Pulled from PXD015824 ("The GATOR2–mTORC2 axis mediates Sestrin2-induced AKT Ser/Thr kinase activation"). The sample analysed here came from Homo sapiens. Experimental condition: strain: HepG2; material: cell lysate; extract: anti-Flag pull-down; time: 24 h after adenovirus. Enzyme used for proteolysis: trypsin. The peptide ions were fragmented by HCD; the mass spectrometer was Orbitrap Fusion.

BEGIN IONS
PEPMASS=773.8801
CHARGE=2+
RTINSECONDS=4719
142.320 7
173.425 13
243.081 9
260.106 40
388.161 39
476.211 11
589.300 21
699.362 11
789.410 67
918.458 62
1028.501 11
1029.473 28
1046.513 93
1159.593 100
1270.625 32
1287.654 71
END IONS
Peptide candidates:
1. MQQLQESLLRDEG [0.99]
PTMs: none
Molecular formula: C63H107N19O24S
Calculated mass: 1545.7457 Da
Mass error: -0.0 ppm
Share of listed intensity explained: 97%
Backbone bonds with an ion: 7 of 12
Organism: Homo sapiens
Peptide ends: one end was not made by the enzyme
Fragment annotation:
m/z 243.081: b2-NH3
m/z 260.106: b2
m/z 388.161: b3
m/z 476.211: y4
m/z 589.300: y5
m/z 699.362: y12-H2O++
m/z 789.410: y7
m/z 918.458: y8
m/z 1028.501: y9-H2O
m/z 1029.473: y9-NH3
m/z 1046.513: y9
m/z 1159.593: y10
m/z 1270.625: y11-NH3
m/z 1287.654: y11